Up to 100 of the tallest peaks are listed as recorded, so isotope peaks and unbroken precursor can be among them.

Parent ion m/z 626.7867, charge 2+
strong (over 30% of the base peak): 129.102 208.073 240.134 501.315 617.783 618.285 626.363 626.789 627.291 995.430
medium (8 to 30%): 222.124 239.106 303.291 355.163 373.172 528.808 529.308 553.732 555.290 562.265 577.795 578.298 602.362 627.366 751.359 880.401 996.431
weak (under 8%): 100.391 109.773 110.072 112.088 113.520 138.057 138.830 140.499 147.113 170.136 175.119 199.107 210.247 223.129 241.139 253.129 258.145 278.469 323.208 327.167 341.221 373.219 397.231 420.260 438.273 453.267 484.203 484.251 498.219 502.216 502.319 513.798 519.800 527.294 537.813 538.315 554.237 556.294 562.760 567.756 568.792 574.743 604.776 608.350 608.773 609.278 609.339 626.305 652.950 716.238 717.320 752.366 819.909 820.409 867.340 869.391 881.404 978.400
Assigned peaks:
immonium R-NH3	112.088
y1-H2O	129.102
y1	147.113
int(TP)	199.107
b2-H2O	240.134
b2-H2O 13C	241.139
b2	258.145
b3-H2O	355.163
b3	373.172
b4-H2O	484.203
y8++	498.219
y4	501.315
b4	502.216
y4 13C	502.319
b9++	553.732
b9++ 13C	554.237
y9++	562.265
y5	602.362
precursor-H2O++	617.783
precursor-H2O++ 13C	618.285
precursor++	626.789
precursor++ 13C	627.291
y6	751.359
y6 13C	752.366
y7	880.401
y7 13C	881.404
y8-NH3	978.400
y8	995.430
y8 13C	996.431
Call: EKDEC(+45.99)TPTRK
How sure: confident, 99%
Formula: C49H85N15O19S2
Calculated monoisotopic mass: 1251.5588 Da
Error: +0.1 ppm
Cleavages seen: 7 of 9
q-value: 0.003
Organism: Mus musculus
Observed mass: 1251.559 Da

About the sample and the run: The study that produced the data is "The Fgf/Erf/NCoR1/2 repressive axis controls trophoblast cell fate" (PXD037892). The sample is from Mus musculus. Sample details: strain: TSGFP trophoblast stem cell line; material: trophoblast stem cells; genotype: Tbl1x-3xFlag overexpression; treatment: PD0325901; dose: 3 µM; extract: anti-FLAG co-immunoprecipitation of nuclear extract, on-bead digest; method: Q Exactive HF. The protein sample was treated with trypsin for digestion. Ions fragmented via HCD.